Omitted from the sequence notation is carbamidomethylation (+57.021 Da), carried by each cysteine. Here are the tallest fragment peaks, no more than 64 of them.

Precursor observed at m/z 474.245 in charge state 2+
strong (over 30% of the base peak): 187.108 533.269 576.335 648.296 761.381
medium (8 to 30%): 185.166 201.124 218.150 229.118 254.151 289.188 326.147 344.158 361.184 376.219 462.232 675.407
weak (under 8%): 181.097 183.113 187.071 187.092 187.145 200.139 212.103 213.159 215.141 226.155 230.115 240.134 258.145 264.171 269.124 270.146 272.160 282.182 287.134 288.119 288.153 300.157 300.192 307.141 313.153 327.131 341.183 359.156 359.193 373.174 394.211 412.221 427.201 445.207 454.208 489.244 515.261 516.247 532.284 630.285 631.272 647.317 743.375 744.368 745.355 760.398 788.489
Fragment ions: 361.184 y3 | 462.232 y4 | 533.269 y5 | 648.296 y6 | 761.381 y7 | 187.108 b2 | 300.192 b3 | 287.134 y2-NH3 | 344.158 y3-NH3 | 445.207 y4-NH3 | 515.261 y5-H2O | 516.247 y5-NH3 | 630.285 y6-H2O | 631.272 y6-NH3 | 743.375 y7-H2O | 282.182 b3-H2O | 185.166 int(VL-CO) | 187.071 int(DA) | 201.124 int(LD-CO) | 212.103 int(ATG-H2O) | 213.159 int(VL) | 229.118 int(LD) | 230.115 int(ATG) | 288.119 int(DAT) | 300.157 int(LDA) | 359.156 int(ATGQ(+0.98))
Possible peptides:
1. SVLDATGQ(+0.98)R 98%
Formula: C38H66N12O16
Protein: Inactive rhomboid protein 2 (RHBDF2, Q6PJF5)
Species: Homo sapiens
Neutral mass: 946.475 Da
Stretches of unproven order: S1-V2, G7-R9

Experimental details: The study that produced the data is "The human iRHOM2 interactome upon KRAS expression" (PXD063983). Sample origin: Homo sapiens. Sample details: material: cells (anti-HA immunoprecipitate); genotype: HA-iRhom2 wild type; treatment: KRAS G12V expression; medium: DMEM high glucose with 10% FBS; extract: anti-HA pull-down, on-bead tryptic digest. Digestion enzyme: trypsin. The instrument was Q Exactive, and the fragmentation method was HCD.